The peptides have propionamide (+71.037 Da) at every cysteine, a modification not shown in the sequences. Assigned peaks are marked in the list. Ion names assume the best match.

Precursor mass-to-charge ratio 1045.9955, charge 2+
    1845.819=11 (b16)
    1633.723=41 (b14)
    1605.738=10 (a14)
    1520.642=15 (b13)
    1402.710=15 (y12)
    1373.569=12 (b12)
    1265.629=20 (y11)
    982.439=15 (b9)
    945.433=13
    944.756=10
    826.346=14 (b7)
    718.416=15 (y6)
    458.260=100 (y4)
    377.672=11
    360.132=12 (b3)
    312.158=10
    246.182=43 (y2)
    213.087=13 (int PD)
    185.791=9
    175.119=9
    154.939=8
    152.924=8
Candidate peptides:
- CANETVHGVEFDFIPDVK	fairly confident
Modifications: only the fixed ones
Elemental formula: C93H139N23O30S
Calculated monoisotopic mass: 2089.9779 Da
Share of listed intensity explained: 81%
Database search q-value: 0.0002
Protein: Phosphoserine aminotransferase (PSAT1, A0A3S5ZPF7)
Organism: Bos taurus
Observed mass: 2089.976 Da
Order not shown by the fragments: C1-N3, E4-V6, G8-V9, E10-D12, P15-D16, V17-K18

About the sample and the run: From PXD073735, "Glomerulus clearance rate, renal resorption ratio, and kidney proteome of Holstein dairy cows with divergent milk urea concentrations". In terms of species, the sample is from Bos taurus. Sample details: strain: German Holstein; material: kidney cortex and medulla; medium: total mixed ration, 15% crude protein. The proteins were cleaved with trypsin. Instrument | Q Exactive HF.